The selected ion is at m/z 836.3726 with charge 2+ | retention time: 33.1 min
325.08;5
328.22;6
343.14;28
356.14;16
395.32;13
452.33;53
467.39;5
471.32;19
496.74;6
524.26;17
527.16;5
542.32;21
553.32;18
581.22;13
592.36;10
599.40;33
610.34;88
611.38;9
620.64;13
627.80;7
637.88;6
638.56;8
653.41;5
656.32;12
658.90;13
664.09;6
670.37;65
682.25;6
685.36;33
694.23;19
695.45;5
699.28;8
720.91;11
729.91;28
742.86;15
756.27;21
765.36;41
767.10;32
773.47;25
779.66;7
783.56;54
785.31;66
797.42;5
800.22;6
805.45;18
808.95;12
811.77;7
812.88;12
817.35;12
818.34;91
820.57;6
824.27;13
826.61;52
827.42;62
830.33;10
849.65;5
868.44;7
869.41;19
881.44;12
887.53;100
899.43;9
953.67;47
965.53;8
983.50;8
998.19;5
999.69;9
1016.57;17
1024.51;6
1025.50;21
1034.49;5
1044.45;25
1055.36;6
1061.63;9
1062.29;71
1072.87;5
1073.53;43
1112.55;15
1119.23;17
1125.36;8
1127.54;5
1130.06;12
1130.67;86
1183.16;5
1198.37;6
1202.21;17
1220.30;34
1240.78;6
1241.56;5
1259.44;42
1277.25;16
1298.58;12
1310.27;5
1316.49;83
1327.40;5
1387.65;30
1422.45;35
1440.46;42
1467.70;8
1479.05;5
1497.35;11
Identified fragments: {"328.22": "a5", "356.14": "b5", "395.32": "y3 or b6-18", "452.33": "y4", "524.26": "b7-18", "542.32": "b7", "553.32": "y5", "581.22": "b8-18", "592.36": "y6-18", "599.40": "b8", "610.34": "y6", "611.38": "y6+i", "656.32": "b9", "658.90": "y14^2", "729.91": "y16^2", "756.27": "y7-17 or y17-18^2", "765.36": "y17^2", "773.47": "y7", "785.31": "b10", "824.27": "b11-18", "827.42": "parent-18^2", "830.33": "y8", "869.41": "y9-18", "881.44": "b12-18", "887.53": "y9", "899.43": "b12", "1016.57": "y10", "1034.49": "a13", "1044.45": "b13-18", "1055.36": "y11-18", "1062.29": "b13", "1073.53": "y11", "1112.55": "y12-18", "1130.67": "y12", "1259.44": "y13", "1298.58": "y14-18", "1316.49": "y14", "1387.65": "y15", "1440.46": "b17"}
Potential peptides: {"AAAAAGEGGEGGYGTGYGR": "99%"}
Formula: C69H102N22O27
Theoretical neutral mass: 1670.7285 Da
Share of listed intensity explained: 57%
Organism: Nephila pilipes
Precursor neutral mass: 1670.731 Da
Stretches of unproven order: G16-Y17, G18-R19

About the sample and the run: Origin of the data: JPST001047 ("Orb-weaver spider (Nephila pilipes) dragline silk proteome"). The biological material was derived from Nephila pilipes. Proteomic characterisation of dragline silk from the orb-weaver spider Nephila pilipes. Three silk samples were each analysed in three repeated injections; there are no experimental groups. Experimental condition: material: dragline silk. The sample was digested using trypsin. Analysis was carried out on LTQ Orbitrap. MS2 resolution: low (0.5 m/z tolerance).